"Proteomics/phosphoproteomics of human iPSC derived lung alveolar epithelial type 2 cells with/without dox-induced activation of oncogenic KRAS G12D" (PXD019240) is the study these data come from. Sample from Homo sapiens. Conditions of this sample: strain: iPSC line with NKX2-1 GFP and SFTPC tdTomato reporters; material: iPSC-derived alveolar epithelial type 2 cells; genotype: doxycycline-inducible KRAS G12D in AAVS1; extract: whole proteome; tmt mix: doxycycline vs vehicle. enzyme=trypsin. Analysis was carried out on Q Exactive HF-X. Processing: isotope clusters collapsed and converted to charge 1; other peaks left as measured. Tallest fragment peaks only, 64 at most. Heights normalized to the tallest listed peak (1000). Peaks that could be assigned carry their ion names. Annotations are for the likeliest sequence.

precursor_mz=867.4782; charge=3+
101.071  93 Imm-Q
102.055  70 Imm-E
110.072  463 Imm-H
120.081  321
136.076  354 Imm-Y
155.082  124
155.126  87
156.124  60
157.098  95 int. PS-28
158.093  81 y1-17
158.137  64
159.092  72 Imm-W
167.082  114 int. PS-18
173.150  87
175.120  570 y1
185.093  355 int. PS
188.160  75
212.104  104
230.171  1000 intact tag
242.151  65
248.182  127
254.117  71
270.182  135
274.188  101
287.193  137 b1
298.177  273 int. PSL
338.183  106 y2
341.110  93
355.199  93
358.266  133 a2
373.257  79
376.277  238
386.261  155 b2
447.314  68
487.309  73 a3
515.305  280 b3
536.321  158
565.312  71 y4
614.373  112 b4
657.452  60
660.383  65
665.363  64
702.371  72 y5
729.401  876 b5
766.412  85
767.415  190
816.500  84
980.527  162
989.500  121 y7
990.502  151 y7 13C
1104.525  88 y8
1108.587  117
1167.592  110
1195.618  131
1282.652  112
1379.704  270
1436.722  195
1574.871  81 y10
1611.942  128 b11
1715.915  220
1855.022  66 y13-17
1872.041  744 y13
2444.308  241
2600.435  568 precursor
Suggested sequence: (tmt)-GVEVDPSLIK(tmt)DTWHQVYR
Estimated confidence: 0.99
PTMs: a TMT 6/10/11-plex tag on the N-terminus and a TMT 6/10/11-plex tag on K10
Chemical formula: C113[13C]8H188N28[15N]2O33
Calculated monoisotopic mass: 2599.4164 Da
Mass error: -1.4 ppm
Explained intensity: 64%
Cleavages seen: 12 of 17
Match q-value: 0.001
Source protein: Dynamin-like GTPase OPA1, mitochondrial (OPA1, O60313)
Protein positions: 825-842
Order not fixed by the main ion series: P6-L8, I9-K10, T12-W13, Q15-V16